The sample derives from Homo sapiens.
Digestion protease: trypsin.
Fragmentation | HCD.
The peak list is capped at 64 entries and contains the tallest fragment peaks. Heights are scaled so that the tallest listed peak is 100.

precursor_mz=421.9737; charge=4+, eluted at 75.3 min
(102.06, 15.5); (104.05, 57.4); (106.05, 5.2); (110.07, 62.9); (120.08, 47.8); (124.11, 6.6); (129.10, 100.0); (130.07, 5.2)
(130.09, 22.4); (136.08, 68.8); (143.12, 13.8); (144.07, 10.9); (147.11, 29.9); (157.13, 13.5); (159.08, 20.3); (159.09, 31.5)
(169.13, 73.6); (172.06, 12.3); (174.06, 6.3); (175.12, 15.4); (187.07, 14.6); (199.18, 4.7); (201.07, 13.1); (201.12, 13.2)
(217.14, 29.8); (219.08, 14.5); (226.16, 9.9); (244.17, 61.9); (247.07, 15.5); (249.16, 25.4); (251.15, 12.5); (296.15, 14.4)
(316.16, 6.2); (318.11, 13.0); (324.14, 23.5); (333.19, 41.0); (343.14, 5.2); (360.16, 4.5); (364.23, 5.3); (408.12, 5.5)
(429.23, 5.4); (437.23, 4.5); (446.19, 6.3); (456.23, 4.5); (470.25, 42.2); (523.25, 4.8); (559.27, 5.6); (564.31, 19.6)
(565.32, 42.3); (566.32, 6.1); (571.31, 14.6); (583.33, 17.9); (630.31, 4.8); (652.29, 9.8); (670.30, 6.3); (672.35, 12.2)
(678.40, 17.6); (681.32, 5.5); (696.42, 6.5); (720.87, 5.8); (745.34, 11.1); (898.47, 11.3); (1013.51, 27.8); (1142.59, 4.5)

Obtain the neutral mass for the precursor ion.
1683.866 Da, which is the difference m/z − 1.00728 multiplied by 4.

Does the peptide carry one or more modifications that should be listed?
No reportable modification.

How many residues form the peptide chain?
Peptide length = 14 residues.

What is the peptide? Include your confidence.
LMDALKDSDLLHWK
Estimated confidence: confident, 99%

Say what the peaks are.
[(129.10, "y1-H2O"), (110.07, "Imm-H"), (104.05, "Imm-M"), (565.32, "y4-H2O"), (470.25, "y3"), (333.19, "y2"), (159.09, "Imm-W"), (147.11, "y1"), (217.14, "a2"), (1013.51, "y8"), (130.09, "y1-NH3"), (583.33, "y4"), (571.31, "y9++"), (318.11, "int MDA"), (898.47, "y7"), (696.42, "y5"), (446.19, "int KDSD"), (316.16, "y2-NH3"), (566.32, "y4-NH3"), (720.87, "y12++"), (364.23, "int LLH"), (437.23, "int LHW"), (360.16, "b3")]

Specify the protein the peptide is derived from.
Anaphase-promoting complex subunit 5 (ANAPC5, Q9UJX4), residues 398 to 411.

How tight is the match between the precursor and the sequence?
Theoretical m/z 421.9736; mass error +0.2 ppm.

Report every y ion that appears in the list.
y1, y2, y3, y4, y5, y7, y8, y9 and y12.

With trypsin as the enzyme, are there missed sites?
Yes, 1: after K6.